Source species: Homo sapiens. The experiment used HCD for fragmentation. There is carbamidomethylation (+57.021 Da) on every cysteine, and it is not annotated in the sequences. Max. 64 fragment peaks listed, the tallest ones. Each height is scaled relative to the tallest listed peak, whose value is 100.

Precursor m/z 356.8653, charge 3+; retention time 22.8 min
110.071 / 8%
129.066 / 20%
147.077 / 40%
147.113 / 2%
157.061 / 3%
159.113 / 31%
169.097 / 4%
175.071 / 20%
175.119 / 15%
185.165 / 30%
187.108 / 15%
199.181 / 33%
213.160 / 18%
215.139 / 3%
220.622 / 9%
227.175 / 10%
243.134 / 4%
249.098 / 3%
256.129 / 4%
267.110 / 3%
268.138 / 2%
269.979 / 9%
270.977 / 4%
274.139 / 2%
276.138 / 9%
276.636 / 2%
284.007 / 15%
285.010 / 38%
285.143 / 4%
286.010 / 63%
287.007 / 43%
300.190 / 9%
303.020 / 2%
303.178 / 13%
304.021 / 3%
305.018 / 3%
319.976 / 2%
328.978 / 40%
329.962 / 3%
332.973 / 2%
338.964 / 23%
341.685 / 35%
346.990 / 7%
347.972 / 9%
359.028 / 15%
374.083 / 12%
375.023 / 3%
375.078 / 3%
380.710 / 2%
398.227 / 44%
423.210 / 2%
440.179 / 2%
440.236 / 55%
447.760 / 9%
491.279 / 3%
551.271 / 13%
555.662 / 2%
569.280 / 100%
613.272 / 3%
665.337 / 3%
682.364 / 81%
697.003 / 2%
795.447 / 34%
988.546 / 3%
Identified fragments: 175.119 = y1 +R | 303.178 = y2 +Q | 440.236 = y3 +H | 220.622 = y3++ | 569.280 = y4 +E | 285.143 = y4++ | 682.364 = y5 +I | 341.685 = y5++ | 795.447 = y6 +L | 398.227 = y6++ | 447.760 = y7++ +V | 491.279 = y8++ +S | 175.071 = b2 +SS | 274.139 = b3 +V | 423.210 = y3-NH3 | 551.271 = y4-H2O | 276.138 = y4-H2O++ | 665.337 = y5-NH3 | 157.061 = b2-H2O | 256.129 = b3-H2O | 147.077 = a2 | 159.113 = int(SV-CO) | 169.097 = int(SV-H2O) | 185.165 = int(VL-CO) | 187.108 = int(SV) | 199.181 = int(LI-CO) | 213.160 = int(VL) | 215.139 = int(IE-CO) | 227.175 = int(LI) | 243.134 = int(IE) | 249.098 = int(EH-H2O) | 267.110 = int(EH) | 300.190 = int(SVL) | 110.071 = imm H
Candidate: SSVLIEHQR
Match probability: 99%
Mods: none; Theoretical neutral mass: 1067.5724 Da; Order taken from the database: none